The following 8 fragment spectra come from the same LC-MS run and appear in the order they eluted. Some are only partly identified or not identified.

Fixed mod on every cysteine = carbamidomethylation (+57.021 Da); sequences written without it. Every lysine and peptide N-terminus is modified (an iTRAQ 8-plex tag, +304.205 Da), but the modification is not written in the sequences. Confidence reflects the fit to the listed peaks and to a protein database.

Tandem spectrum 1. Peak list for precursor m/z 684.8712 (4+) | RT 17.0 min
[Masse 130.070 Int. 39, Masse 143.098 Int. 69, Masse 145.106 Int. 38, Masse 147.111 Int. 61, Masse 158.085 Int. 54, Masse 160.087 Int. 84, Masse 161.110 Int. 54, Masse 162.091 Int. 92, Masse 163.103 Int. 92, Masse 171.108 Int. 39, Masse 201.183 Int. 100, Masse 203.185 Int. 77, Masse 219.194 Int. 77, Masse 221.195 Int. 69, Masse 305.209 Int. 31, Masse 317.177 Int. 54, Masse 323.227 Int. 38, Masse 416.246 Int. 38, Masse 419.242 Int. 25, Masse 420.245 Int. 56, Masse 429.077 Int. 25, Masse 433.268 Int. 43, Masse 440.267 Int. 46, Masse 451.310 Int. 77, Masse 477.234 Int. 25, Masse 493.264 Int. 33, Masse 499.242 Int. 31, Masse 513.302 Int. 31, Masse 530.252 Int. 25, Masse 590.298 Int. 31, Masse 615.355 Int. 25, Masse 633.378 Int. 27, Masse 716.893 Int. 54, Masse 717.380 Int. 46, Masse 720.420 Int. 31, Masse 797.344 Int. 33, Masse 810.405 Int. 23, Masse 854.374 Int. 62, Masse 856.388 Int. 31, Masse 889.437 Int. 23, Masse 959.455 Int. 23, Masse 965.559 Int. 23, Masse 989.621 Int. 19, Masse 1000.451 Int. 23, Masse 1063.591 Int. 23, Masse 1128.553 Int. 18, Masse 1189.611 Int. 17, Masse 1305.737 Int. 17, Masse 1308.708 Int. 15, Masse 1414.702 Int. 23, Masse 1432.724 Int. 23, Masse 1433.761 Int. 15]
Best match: no peptide assigned

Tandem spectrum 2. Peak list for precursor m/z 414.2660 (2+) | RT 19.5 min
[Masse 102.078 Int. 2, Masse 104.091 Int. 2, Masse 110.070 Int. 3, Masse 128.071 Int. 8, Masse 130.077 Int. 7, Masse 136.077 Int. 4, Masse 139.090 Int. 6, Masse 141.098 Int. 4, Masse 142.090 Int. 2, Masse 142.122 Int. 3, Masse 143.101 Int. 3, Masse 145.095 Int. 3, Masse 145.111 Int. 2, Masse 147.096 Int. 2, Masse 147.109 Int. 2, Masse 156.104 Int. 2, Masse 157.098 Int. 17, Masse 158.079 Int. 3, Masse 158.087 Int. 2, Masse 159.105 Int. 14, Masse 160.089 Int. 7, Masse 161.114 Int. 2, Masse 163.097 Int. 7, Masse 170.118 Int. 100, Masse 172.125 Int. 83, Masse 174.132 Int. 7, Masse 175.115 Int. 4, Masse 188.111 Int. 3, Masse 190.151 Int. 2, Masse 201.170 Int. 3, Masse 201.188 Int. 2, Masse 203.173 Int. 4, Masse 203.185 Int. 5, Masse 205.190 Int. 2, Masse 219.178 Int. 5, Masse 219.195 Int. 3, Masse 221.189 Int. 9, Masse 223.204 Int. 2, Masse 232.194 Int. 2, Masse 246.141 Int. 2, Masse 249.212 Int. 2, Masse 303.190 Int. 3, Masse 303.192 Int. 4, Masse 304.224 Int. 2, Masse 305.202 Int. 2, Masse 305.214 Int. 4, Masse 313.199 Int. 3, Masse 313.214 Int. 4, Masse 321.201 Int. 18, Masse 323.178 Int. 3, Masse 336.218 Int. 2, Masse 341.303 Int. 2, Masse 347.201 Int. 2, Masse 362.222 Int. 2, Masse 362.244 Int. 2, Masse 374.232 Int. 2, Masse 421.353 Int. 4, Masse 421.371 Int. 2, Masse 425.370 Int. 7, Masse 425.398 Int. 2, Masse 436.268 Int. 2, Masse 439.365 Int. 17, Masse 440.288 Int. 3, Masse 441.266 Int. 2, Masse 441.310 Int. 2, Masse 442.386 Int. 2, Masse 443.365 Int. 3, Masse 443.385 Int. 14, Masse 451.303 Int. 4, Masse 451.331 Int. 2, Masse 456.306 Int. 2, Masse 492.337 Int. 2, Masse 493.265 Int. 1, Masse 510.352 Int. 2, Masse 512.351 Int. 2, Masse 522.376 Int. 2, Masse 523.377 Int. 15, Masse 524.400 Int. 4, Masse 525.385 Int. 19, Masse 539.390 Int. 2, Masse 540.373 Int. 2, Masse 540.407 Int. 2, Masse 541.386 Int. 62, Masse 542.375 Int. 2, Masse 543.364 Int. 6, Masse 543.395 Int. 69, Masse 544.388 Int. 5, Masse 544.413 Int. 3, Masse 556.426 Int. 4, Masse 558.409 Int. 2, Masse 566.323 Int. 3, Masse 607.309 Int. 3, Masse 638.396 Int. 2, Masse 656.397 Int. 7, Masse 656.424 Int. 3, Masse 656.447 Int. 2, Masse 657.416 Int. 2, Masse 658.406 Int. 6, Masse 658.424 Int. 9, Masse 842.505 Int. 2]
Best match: not identified

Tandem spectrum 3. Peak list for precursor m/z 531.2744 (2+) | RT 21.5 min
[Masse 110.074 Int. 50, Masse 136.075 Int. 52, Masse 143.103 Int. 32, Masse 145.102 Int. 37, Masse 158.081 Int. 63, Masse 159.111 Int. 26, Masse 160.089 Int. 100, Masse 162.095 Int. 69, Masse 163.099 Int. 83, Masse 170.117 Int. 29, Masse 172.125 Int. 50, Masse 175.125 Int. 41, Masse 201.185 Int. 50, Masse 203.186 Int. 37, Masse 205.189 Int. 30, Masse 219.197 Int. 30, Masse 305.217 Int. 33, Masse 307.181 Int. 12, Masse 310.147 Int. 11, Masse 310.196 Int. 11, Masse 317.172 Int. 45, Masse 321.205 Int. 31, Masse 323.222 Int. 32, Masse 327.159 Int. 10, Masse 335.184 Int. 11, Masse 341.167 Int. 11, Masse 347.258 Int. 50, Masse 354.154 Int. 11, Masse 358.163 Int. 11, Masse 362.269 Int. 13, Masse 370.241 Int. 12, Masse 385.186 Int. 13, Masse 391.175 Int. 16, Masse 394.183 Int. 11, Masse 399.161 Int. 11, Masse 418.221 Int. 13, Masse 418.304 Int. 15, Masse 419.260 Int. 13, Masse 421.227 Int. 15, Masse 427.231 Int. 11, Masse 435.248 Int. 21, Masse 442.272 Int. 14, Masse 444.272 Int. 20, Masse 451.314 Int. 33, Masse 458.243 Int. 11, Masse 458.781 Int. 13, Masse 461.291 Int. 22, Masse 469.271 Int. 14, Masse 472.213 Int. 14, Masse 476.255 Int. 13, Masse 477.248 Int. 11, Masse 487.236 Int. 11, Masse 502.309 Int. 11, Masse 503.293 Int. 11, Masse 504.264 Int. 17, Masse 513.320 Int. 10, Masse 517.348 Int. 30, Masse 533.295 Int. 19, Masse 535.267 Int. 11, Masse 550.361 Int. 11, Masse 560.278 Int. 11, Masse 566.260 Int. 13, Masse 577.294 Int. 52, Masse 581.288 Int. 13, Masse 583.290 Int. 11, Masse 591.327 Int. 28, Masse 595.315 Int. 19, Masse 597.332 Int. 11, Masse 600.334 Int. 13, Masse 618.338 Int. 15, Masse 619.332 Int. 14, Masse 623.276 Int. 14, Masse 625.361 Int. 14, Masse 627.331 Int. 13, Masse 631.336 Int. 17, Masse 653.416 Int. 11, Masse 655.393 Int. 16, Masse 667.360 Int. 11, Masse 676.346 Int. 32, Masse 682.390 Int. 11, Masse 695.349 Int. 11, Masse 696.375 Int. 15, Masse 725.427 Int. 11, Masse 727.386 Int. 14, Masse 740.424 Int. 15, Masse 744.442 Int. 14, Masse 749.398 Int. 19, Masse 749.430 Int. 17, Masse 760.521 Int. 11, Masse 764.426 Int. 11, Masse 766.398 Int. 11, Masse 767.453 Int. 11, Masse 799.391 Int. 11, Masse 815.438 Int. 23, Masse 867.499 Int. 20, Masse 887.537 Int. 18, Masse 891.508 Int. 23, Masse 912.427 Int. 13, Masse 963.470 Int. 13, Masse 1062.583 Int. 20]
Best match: unknown

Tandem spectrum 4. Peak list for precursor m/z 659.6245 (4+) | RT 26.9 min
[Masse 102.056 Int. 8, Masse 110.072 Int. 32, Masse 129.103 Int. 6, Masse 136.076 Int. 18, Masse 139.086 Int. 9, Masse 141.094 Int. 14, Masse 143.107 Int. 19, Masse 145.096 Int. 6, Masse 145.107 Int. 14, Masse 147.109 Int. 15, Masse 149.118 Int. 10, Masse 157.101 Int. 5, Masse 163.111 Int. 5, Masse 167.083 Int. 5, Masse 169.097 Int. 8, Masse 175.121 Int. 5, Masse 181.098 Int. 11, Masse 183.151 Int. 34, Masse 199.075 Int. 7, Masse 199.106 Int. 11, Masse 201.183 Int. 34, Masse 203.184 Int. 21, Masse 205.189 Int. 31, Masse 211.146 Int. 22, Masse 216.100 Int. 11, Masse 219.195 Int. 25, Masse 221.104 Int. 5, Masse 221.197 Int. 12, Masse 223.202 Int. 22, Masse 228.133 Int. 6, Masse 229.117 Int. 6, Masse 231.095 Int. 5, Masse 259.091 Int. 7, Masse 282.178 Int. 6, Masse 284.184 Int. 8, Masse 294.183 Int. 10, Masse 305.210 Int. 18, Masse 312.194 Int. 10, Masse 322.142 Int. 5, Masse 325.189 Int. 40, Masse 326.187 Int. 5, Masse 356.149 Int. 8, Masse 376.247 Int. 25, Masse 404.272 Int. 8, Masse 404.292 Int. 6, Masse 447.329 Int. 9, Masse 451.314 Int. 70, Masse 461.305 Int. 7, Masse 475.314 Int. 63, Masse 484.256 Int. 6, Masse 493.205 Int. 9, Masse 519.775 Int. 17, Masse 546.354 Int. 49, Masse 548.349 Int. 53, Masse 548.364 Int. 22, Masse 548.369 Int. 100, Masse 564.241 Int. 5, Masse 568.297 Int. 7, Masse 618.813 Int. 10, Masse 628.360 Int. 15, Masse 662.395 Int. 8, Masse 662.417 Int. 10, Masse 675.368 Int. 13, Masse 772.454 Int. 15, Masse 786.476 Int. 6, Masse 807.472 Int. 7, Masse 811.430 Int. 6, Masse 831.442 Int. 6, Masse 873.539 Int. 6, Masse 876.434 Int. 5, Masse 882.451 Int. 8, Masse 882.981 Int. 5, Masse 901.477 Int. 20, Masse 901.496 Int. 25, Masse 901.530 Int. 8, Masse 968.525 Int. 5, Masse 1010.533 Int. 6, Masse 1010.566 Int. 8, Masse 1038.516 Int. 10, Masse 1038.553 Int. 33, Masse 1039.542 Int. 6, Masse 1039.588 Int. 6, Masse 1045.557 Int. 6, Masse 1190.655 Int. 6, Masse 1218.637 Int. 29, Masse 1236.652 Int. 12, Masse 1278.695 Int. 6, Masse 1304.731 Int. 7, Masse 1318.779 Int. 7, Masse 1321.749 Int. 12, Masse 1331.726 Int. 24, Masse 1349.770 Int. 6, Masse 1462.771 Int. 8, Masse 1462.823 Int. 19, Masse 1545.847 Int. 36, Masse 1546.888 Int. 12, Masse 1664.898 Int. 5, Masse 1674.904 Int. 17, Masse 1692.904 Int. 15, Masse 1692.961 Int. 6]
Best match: unidentified

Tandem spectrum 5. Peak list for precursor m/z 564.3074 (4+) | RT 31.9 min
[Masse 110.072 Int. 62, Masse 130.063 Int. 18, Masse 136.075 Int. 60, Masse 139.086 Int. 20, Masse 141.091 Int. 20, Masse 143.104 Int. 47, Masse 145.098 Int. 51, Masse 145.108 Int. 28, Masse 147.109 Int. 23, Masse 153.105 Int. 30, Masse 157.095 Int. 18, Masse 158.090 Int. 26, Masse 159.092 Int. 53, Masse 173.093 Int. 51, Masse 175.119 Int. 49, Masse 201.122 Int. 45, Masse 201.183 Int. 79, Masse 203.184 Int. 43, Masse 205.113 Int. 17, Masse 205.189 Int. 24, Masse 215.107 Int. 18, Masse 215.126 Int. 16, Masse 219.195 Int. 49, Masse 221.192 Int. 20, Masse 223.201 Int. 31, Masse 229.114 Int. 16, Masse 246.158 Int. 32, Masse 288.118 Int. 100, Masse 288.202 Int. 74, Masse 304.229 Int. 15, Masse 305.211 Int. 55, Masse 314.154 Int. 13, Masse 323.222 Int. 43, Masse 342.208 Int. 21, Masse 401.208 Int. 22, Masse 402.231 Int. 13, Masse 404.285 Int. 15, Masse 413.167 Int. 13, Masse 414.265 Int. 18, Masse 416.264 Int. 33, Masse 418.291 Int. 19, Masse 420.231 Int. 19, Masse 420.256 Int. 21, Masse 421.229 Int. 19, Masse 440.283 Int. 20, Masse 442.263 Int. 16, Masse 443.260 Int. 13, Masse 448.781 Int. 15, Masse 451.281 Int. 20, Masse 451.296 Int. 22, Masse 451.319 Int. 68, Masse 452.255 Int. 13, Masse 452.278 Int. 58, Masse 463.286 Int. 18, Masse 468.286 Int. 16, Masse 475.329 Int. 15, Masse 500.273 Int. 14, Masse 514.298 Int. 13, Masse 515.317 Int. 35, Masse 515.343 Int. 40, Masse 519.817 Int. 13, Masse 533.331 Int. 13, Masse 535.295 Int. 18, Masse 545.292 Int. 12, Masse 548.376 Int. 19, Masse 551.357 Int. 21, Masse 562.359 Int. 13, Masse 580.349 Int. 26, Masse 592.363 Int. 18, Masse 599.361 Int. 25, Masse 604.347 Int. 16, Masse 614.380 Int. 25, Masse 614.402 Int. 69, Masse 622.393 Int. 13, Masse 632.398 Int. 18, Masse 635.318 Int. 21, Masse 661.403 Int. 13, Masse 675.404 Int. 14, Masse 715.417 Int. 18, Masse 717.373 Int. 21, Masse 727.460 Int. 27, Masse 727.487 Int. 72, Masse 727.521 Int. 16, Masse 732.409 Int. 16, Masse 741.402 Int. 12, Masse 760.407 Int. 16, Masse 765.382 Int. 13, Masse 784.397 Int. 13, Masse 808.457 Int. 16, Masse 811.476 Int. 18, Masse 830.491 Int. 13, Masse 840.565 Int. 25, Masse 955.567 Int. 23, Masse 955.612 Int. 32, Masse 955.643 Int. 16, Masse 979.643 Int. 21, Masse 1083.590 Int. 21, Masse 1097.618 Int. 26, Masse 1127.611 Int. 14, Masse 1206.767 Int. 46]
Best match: unassigned

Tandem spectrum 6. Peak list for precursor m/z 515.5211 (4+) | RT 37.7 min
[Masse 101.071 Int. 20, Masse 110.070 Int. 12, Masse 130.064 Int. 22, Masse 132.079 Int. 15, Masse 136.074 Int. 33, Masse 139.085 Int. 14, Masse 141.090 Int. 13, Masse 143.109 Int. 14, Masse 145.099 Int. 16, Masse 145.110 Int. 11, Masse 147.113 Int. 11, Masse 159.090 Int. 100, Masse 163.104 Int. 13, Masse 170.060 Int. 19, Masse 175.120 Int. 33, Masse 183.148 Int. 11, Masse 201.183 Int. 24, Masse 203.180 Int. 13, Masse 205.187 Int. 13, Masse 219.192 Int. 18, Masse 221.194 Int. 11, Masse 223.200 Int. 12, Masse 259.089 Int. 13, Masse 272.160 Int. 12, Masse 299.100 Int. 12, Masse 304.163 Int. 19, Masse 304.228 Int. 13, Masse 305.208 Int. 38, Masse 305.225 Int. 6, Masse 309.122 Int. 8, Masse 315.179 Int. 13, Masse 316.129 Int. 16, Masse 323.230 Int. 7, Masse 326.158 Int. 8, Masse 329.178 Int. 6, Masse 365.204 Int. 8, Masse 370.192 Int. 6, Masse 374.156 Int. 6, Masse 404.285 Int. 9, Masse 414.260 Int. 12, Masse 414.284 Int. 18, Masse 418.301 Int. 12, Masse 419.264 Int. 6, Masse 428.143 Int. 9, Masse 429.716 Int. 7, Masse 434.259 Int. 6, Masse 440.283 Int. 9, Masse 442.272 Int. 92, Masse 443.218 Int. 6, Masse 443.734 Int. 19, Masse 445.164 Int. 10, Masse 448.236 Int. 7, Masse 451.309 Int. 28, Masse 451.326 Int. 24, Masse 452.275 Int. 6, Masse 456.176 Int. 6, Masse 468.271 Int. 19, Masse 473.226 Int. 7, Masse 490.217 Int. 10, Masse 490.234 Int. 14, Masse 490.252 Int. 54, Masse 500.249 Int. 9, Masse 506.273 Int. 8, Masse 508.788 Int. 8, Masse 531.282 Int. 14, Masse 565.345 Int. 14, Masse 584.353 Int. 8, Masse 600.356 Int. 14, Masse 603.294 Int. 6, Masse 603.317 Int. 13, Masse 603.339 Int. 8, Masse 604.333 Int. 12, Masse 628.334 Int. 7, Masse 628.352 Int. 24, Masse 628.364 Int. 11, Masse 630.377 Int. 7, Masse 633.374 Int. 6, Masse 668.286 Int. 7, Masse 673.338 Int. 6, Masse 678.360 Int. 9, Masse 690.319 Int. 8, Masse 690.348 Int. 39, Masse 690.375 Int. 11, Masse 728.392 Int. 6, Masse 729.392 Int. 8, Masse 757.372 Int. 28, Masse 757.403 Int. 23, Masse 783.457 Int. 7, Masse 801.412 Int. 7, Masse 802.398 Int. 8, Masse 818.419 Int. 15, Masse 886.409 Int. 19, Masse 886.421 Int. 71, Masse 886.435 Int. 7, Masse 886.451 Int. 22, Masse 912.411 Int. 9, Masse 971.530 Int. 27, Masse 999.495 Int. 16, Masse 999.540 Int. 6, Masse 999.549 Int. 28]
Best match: no reliable match

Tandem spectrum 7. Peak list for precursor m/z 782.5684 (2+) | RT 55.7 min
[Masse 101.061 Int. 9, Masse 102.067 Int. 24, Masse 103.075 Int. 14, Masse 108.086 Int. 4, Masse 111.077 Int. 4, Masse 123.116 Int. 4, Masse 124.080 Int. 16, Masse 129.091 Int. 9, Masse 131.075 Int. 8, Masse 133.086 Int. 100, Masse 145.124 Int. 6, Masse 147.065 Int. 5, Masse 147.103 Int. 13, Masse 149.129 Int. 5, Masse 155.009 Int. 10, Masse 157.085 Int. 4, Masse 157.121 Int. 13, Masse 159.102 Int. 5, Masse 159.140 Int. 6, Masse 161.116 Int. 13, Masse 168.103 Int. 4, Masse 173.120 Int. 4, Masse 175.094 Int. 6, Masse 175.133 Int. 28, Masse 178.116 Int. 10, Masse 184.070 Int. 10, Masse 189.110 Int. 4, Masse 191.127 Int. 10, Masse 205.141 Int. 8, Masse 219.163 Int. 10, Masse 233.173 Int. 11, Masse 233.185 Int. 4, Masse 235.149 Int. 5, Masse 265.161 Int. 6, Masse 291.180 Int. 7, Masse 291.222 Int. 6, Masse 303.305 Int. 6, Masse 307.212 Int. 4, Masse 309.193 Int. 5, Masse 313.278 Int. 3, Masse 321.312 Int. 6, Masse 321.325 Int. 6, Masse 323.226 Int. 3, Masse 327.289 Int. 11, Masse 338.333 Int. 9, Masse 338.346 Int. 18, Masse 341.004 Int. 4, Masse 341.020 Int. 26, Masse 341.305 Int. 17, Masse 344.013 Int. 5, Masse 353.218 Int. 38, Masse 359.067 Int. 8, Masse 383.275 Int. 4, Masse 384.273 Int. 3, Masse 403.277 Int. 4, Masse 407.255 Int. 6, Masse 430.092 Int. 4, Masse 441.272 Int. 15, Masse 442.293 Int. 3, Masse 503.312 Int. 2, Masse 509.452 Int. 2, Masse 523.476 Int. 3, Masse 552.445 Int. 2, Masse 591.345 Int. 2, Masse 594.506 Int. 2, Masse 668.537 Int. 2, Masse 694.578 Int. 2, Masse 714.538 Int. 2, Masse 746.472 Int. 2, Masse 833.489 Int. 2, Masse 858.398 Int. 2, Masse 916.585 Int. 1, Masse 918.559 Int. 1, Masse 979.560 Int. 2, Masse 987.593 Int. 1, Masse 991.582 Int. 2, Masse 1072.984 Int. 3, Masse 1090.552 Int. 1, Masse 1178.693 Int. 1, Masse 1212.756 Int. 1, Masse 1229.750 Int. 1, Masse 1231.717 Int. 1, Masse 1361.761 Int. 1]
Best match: not identified

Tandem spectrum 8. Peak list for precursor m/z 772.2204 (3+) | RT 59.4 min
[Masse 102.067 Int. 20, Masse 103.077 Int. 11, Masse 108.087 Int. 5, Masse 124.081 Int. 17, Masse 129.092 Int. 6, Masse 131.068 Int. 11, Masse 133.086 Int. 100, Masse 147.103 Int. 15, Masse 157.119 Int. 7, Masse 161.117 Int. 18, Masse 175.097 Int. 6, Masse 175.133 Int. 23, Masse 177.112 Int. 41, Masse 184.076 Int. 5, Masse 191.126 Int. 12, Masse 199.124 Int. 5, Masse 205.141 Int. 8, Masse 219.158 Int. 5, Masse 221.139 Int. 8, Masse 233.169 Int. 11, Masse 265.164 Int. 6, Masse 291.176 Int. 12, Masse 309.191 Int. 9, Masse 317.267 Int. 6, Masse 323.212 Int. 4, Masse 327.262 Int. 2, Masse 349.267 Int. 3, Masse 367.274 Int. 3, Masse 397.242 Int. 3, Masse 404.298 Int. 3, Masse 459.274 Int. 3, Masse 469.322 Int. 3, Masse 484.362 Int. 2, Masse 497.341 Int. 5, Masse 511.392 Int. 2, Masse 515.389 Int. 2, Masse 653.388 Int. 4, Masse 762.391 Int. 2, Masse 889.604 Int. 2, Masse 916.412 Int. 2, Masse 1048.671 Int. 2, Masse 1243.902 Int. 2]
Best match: unknown

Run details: The analysed material came from Felis catus. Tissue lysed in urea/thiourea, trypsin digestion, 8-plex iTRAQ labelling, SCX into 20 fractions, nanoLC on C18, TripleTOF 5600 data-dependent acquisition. The sample: time: 7 days post-infection. Cleaved with trypsin. Run on TripleTOF 5600.